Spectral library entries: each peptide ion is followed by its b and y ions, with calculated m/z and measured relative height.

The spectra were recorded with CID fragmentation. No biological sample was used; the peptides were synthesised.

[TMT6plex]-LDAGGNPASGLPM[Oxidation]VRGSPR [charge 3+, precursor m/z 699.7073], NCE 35
458.281  100 <b2>
757.404  67 <b6>
820.420  100 <y17²⁺>
877.934  33 <y18²⁺>

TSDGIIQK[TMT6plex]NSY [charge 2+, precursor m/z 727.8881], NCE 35
269.113  2 <y2>
304.114  2 <b3>
361.135  3 <b4>
383.156  9 <y3>
434.740  2 <y5²⁺>
474.219  21 <b5>
491.282  4 <y6²⁺>
536.814  6 <b8²⁺>
547.824  1 <y7²⁺>
576.335  8 <y8²⁺>
587.304  22 <b6>
593.835  25 <b9²⁺>
633.848  27 <y9²⁺>
637.351  100 <b10²⁺>
677.364  8 <y10²⁺>
715.362  10 <b7>
740.414  42 <y4>
868.473  71 <y5>
981.557  72 <y6>
1072.620  34 <b8>
1094.641  4 <y7>
1151.662  3 <y8>
1266.689  1 <y9>

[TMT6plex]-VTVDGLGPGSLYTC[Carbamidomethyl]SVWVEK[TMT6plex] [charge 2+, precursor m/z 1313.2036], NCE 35
376.276  6 <y1>
430.286  9 <b2>
505.318  16 <y2>
529.355  9 <b3>
604.387  13 <y3>
644.382  100 <b4>
701.403  29 <b5>
790.466  39 <y4>
814.487  41 <b6>
871.509  38 <b7>
877.953  2 <y13²⁺>
889.534  8 <y5>
906.464  3 <y14²⁺>
968.561  2 <b8>
976.567  14 <y6>
1025.583  6 <b9>
1112.615  11 <b10>
1136.597  17 <y7>
1225.699  16 <b11>
1237.645  29 <y8>
1388.762  15 <b12>
1400.708  32 <y9>
1489.810  7 <b13>
1513.792  14 <y10>
1600.824  9 <y11>
1649.841  3 <b14>
1657.846  5 <y12>
1736.873  7 <b15>
1754.898  39 <y13>
1811.920  51 <y14>
1835.941  11 <b16>
1925.004  4 <y15>
1982.026  64 <y16>

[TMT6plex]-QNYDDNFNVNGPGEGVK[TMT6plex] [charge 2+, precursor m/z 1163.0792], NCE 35
358.229  6 <b1>
376.276  18 <y1>
472.272  7 <b2>
475.344  1 <y2>
532.366  39 <y3>
635.335  13 <b3>
661.408  8 <y4>
718.430  5 <y5>
750.362  66 <b4>
815.482  31 <y6>
845.915  1 <y14²⁺>
865.389  100 <b5>
872.504  59 <y7>
979.432  16 <b6>
986.547  59 <y8>
1085.615  26 <y9>
1126.500  12 <b7>
1199.658  16 <y10>
1240.543  25 <b8>
1339.612  37 <b9>
1346.727  14 <y11>
1453.655  32 <b10>
1460.770  69 <y12>
1510.676  28 <b11>
1575.797  40 <y13>
1607.729  1 <b12>
1664.750  5 <b13>
1690.823  8 <y14>
1793.793  18 <b14>
1850.814  4 <b15>
1853.887  4 <y15>
1949.883  13 <b16>
1967.930  3 <y16>

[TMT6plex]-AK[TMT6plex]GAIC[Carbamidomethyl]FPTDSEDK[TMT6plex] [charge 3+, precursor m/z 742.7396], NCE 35
329.736  3 <b2²⁺>
358.247  3 <b3²⁺>
376.276  34 <y1>
393.766  13 <b4²⁺>
450.308  18 <b5²⁺>
491.303  15 <y2>
510.756  18 <y7²⁺>
530.323  100 <b6²⁺>
584.290  12 <y8²⁺>
603.857  57 <b7²⁺>
620.345  9 <y3>
652.383  3 <b8²⁺>
658.465  1 <b2>
702.907  7 <b9²⁺>
715.487  1 <b3>
760.421  32 <b10²⁺>
786.524  6 <b4>
803.937  10 <b11²⁺>
822.404  16 <y5>
868.458  13 <b12²⁺>
899.608  10 <b5>
923.452  12 <y6>
925.972  43 <b13²⁺>
963.506  3 <y13²⁺>
1020.505  62 <y7>
1059.639  9 <b6>
1167.573  9 <y8>
1206.707  15 <b7>
1327.604  4 <y9>

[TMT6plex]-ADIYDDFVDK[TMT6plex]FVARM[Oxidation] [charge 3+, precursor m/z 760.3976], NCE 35
416.234  33 <b2>
498.797  44 <y6²⁺>
679.379  56 <y9²⁺>
736.892  22 <y10²⁺>
807.409  67 <b5>
820.932  22 <b10²⁺>
894.466  22 <b11²⁺>
922.436  100 <b6>
932.479  44 <y13²⁺>
944.001  33 <b12²⁺>
979.519  22 <b13²⁺>
1283.599  44 <b9>